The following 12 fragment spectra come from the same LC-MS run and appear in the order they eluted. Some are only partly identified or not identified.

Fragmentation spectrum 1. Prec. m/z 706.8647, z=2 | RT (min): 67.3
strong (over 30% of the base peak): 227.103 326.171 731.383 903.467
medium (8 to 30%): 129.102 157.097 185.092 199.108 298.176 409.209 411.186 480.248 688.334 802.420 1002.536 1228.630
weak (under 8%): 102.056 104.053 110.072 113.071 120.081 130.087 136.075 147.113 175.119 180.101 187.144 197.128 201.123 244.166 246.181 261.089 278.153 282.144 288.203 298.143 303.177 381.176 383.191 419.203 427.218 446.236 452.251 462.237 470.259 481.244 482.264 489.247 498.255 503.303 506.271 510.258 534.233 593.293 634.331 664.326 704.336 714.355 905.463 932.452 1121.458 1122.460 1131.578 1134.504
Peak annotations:
ion	m/z
y1 +R	175.119
y4 +PAY	506.271
y6 +GA	634.331
y7 +P	731.383
y8 +A	802.420
y9 +T	903.467
y10 +V	1002.536
y11 +E	1131.578
y12 +P	1228.630
b2 +(+26)-SA	185.092
b3 +P	282.144
b4 +E	411.186
b5 +V	510.258
y4-NH3	489.247
y7-NH3	714.355
b6-H2O	593.293
b7-H2O	664.326
a2	157.097
a4	383.191
a5	482.264
internal PE-CO	199.108
internal VT	201.123
internal PE	227.103
internal PEV	326.171
internal PEVT	427.218
internal PEVTA	498.255
E immonium	102.056
Y immonium	136.075
Proposed sequence: (+26)-SAPEVTAPGAPAYR (very likely)
Theoretical neutral mass: 1411.7096 Da; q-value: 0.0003

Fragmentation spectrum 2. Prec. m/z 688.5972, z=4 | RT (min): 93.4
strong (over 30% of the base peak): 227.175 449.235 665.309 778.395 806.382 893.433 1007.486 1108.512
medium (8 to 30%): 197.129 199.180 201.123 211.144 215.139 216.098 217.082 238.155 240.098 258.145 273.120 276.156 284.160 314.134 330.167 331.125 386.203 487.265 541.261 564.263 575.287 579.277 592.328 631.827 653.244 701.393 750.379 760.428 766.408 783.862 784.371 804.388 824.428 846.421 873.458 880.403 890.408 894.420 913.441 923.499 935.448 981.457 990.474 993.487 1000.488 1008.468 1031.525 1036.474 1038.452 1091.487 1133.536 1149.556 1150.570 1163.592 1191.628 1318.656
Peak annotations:
ion	m/z
y4	449.235
y5 +D	564.263
y6 +T	665.309
y7 +I	778.395
y8 +D	893.433
y10 +TN	1108.512
y12 +PI	1318.656
b3 +(+26)-VGT	284.160
y2-NH3	258.145
y10-NH3	1091.487
b6-H2O	579.277
internal PTD	314.134
internal TDI	330.167
internal TND	331.125
internal PITND	541.261
Proposed sequence: (+26)-VGTPTDIHSEKELPITNDITDSSQK (toss-up)

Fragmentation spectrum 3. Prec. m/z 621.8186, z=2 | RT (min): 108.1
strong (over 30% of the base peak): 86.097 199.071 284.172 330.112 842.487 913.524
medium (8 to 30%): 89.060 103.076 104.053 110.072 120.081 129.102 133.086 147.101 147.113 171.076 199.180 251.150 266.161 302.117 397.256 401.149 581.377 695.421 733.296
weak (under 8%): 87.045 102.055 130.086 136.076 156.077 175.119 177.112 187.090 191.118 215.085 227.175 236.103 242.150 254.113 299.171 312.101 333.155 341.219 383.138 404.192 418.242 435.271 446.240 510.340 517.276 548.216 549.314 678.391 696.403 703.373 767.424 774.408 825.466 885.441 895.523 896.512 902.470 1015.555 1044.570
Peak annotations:
ion	m/z
y1 +K	147.113
y2 +H	284.172
y3 +I	397.256
y4 +L	510.340
y5 +A	581.377
y6 +N	695.421
y7 +F	842.487
y8 +A	913.524
y9 +M	1044.570
b2 +(+26)-DG	199.071
b3 +M	330.112
b4 +A	401.149
b5 +F	548.216
b7 +NA	733.296
y1-H2O	129.102
y1-NH3	130.086
y2-H2O	266.161
y6-NH3	678.391
y7-NH3	825.466
b3-H2O	312.101
b4-H2O	383.138
a2	171.076
a3	302.117
internal LI-CO	199.180
internal LI	227.175
internal IH	251.150
internal NAL	299.171
internal AFN	333.155
internal AFNA	404.192
internal ALIH	435.271
internal FNAL	446.240
L/I immonium	86.097
M immonium	104.053
H immonium	110.072
F immonium	120.081
Proposed sequence: (+26)-DGMAFNALIHK (very likely)
Theoretical neutral mass: 1241.6227 Da; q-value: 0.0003

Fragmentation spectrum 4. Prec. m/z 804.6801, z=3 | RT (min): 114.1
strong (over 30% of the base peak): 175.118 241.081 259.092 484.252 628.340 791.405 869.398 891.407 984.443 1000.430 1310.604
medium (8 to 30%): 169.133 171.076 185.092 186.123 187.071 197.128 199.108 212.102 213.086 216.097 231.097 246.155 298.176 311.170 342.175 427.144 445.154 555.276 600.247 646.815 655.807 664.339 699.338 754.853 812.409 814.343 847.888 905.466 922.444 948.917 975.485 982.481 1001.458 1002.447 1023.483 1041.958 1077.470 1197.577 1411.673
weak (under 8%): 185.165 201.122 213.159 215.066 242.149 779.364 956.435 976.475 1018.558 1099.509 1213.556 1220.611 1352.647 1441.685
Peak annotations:
ion	m/z
y1 +R	175.118
y2 +A	246.155
y6	664.339
y7 +D	779.364
y11^2+	646.815
y13^2+ +SE	754.853
y14^2+ +W	847.888
y15^2+ +S	891.407
y16^2+ +D	948.917
y17^2+ +A	984.443
y18^2+ +D	1041.958
y19^2+ +A	1077.470
b2 +(ac)-TD	259.092
b4 +AD	445.154
b2-H2O	241.081
b4-H2O	427.144
a2	231.097
Proposed sequence: (ac)-TDADADSWSEIREDDAAFEAR (likely)

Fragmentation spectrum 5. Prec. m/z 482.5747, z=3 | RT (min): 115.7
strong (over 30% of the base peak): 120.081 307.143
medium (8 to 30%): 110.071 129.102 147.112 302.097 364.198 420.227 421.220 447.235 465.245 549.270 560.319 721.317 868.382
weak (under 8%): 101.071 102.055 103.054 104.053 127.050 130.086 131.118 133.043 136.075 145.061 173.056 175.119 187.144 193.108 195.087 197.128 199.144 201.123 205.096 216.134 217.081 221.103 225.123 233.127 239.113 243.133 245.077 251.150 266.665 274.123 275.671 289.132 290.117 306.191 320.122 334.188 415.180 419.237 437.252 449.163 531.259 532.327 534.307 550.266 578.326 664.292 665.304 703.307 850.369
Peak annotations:
ion	m/z
y1 +K	147.112
y2 +C(cam)	307.143
y3 +L	420.227
y4 +E	549.270
y5 +D	664.292
y6 +G	721.317
y7 +F	868.382
b3 +(+26)-SLH	364.198
b4 +T	465.245
b4^2+	233.127
b5 +L	578.326
y1-H2O	129.102
y1-NH3	130.086
y2-H2O	289.132
y2-NH3	290.117
y4-H2O	531.259
y6-H2O	703.307
y7-H2O	850.369
b4-H2O	447.235
b5-H2O	560.319
a2	199.144
a4	437.252
internal GD-CO	145.061
internal GD	173.056
internal FG	205.096
internal DE-CO	217.081
internal HT-H2O	221.103
internal EL-H2O	225.123
internal HT	239.113
internal EL	243.133
internal DE	245.077
internal LH	251.150
internal LC(cam)	274.123
internal GDE	302.097
internal FGD	320.122
internal GDEL	415.180
internal FGDE	449.163
E immonium	102.055
H immonium	110.071
F immonium	120.081
C(cam) immonium	133.043
Proposed sequence: (+26)-SLHTLFGDELC(cam)K (very likely)
Theoretical neutral mass: 1444.7021 Da; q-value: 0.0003

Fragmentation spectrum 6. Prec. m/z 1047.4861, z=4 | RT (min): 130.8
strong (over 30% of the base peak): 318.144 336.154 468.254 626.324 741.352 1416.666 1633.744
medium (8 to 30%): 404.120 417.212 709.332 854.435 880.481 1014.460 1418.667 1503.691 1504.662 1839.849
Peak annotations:
ion	m/z
y4	468.254
y6 +SA	626.324
y7 +D	741.352
y8 +L	854.435
y9 +C(cam)	1014.460
y13	1416.666
y14 +S	1503.691
b3 +AYT	336.154
b3-H2O	318.144
b4-H2O	417.212
internal C(cam)DQ	404.120
Proposed sequence: AYTVNQETSYPPPDKVFVC(cam)DQLESPTGFC(cam)LDSAPSHK picked at isotope +2 (toss-up); alternatively AYTVN(deam)QETSYPPPDKVFVC(cam)DQLESPTGFC(cam)LDSAPSHK picked at isotope +1 (long shot)
Either deamidation, or the instrument picked a heavier isotope.

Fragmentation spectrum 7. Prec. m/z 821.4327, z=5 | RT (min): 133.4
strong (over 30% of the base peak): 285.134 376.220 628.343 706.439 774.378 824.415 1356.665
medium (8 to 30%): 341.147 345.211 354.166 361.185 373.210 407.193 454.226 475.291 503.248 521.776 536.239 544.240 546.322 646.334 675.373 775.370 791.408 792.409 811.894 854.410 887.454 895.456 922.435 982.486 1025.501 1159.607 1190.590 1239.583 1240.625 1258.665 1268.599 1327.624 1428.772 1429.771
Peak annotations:
ion	m/z
y3 +TQK	376.220
y4 +V	475.291
y5 +A	546.322
y6 +E	675.373
y10	1159.607
y11 +V	1258.665
y13 +GI	1428.772
b6	774.378
b7 +L	887.454
b15-NH3^2+	791.408
y13 13C	1429.771
Proposed sequence: KPQYEQLTAAGQGILSRPGEDPSLHGIVNEQLEAVTQK picked at isotope +1 (toss-up)

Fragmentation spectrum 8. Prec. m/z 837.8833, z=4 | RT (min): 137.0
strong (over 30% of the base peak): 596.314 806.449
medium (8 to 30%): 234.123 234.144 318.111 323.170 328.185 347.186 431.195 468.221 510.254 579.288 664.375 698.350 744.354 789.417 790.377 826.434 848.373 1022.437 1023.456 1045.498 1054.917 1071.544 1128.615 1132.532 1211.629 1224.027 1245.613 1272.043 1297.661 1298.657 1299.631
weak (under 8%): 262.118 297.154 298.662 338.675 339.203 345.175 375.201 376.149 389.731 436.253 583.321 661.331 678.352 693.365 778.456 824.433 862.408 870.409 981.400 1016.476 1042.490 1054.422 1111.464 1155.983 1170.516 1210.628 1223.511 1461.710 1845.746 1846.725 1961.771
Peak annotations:
ion	m/z
y2 +SK	234.144
y4 +FE	510.254
y6 +SF	744.354
y8 +YD	1022.437
y15	1845.746
y17^2+ +FN(deam)	1054.422
y20^2+ +PQI	1223.511
y21^2+ +P	1272.043
y21^3+	848.373
b6	596.314
b6^2+	298.662
b7 +P	693.365
b7^2+	347.186
b8 +L	806.449
b11 +PPQ	1128.615
y3-H2O	345.175
b6-NH3	579.288
b7-NH3^2+	338.675
b8-NH3	789.417
a8	778.456
internal PAQ	297.154
internal PPQ	323.170
internal PQI	339.203
internal LPPQ	436.253
internal PAQGN	468.221
internal PPQIF	583.321
internal PPQIFN(deam)	698.350
y17^2+ 13C	1054.917
Proposed sequence: KPAQGNPLPPQIFN(deam)GDRYC(cam)GDYDSFFESK (likely)

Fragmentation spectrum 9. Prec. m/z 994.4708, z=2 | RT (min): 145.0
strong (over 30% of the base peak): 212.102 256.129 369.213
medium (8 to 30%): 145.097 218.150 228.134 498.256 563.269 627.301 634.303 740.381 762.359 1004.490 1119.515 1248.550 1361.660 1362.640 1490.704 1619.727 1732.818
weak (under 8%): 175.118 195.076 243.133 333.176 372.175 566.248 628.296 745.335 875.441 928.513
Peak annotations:
ion	m/z
y2 +AK	218.150
y3 +D	333.176
y5 +TE	563.269
y6 +A	634.303
y7 +Q	762.359
y8 +L	875.441
y9 +E	1004.490
y10 +D	1119.515
y11 +E	1248.550
y14 +EEL	1619.727
y15 +L	1732.818
b2 +(+26)-TQ	256.129
b3 +L	369.213
b4 +E	498.256
b5 +E	627.301
b6 +L	740.381
y7-NH3	745.335
a2	228.134
internal LE	243.133
internal LEE	372.175
Proposed sequence: (+26)-TQLEELEDELQATEDAK (very likely)
Theoretical neutral mass: 1986.9270 Da; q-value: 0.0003

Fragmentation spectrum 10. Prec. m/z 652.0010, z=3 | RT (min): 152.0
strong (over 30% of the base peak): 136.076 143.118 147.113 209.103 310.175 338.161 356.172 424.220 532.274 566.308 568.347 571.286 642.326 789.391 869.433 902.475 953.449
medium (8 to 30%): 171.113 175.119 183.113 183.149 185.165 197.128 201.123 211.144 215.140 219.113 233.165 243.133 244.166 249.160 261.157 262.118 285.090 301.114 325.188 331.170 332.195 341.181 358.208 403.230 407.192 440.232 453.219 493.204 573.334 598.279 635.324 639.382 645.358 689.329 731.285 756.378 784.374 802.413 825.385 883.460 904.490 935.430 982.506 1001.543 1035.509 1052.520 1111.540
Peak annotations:
ion	m/z
y1 +K	147.113
y2 +Y	310.175
y3 +N	424.220
y4 +F	571.286
y5 +A	642.326
y6 +F	789.391
y7 +L	902.475
y8 +V	1001.543
b2 +HA	209.103
b3 +F	356.172
b4 +P	453.219
b5 +L	566.308
b8 +SN(deam)G	825.385
b9 +Q	953.449
b10 +V	1052.520
y3-NH3	407.192
b3-H2O	338.161
b6-H2O	635.324
b9-H2O	935.430
internal LS-H2O	183.113
internal PL-CO	183.149
internal LS	201.123
internal PL	211.144
internal AF	219.113
internal LF-CO	233.165
internal LF	261.157
internal FN	262.118
internal N(deam)GQ	301.114
internal LFA	332.195
internal PLSN(deam)GQ	598.279
Y immonium	136.076
Proposed sequence: HAFPLSN(deam)GQVLFAFNYK (very likely)
Theoretical neutral mass: 1952.9785 Da; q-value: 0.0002

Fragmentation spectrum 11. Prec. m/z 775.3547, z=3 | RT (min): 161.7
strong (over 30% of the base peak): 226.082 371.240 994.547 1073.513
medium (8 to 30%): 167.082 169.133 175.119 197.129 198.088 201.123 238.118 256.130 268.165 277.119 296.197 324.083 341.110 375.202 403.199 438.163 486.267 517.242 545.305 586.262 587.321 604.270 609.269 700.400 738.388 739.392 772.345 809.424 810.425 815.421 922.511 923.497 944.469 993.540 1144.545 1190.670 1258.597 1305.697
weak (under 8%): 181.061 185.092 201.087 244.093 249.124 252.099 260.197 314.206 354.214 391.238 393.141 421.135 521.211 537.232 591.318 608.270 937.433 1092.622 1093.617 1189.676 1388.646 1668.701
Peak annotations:
ion	m/z
y1 +R	175.119
y3 +PV	371.240
y4 +D	486.267
y5 +T	587.321
y6 +L	700.400
y7 +D	815.421
y8 +E	944.469
y9 +E	1073.513
y10 +A	1144.545
y11 +N	1258.597
b2 +(+26)-AS	185.092
b3 +A	256.130
b4 +F	403.199
b5 +N	517.242
b6 +S	604.270
b8 +WF	937.433
y3-NH3	354.214
b2-H2O	167.082
b3-H2O	238.118
b6-H2O	586.262
b7-H2O	772.345
a4	375.202
internal PV-CO	169.133
internal PV	197.129
internal AE	201.087
internal EN-H2O	226.082
internal EN	244.093
internal FE-CO	249.124
internal FE	277.119
Proposed sequence: (+26)-ASAFNSWFENAEEDLTDPVR (very likely)
Theoretical neutral mass: 2323.0393 Da; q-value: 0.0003

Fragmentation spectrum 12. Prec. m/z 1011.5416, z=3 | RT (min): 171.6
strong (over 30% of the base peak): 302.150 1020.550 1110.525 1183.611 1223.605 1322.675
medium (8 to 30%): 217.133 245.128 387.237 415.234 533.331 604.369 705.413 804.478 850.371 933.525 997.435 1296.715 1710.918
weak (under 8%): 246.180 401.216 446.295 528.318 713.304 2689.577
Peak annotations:
ion	m/z
y2 +VK	246.180
y4 +SL	446.295
y5 +S	533.331
y6 +A	604.369
y7 +T	705.413
y8 +V	804.478
y9 +E	933.525
y10 +S	1020.550
y11 +Y	1183.611
y12 +L	1296.715
y16	1710.918
b6	713.304
b7 +H	850.371
b8 +F	997.435
b9 +L	1110.525
b10 +I	1223.605
b11 +V	1322.675
internal PF-CO	217.133
internal PF	245.128
internal PFG	302.150
internal VPFG	401.216
internal PFGL	415.234
internal PFGLL	528.318
Proposed sequence: (+26)-VNSEQEHFLIVPFGLLYSEVTASSLVK (very likely)
Theoretical neutral mass: 3031.5906 Da; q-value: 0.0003

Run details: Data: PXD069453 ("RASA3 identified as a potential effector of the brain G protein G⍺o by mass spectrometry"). This sample is of Mus musculus origin. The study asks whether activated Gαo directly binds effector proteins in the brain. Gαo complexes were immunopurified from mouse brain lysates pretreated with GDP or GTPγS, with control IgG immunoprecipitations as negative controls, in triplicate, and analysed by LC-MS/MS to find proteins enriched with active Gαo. Recorded for this sample: material: whole brain lysate immunoprecipitate; treatment: control IgG IP; extract: gel plug in-gel tryptic digest. Protease: trypsin. Recorded on Q Exactive Plus.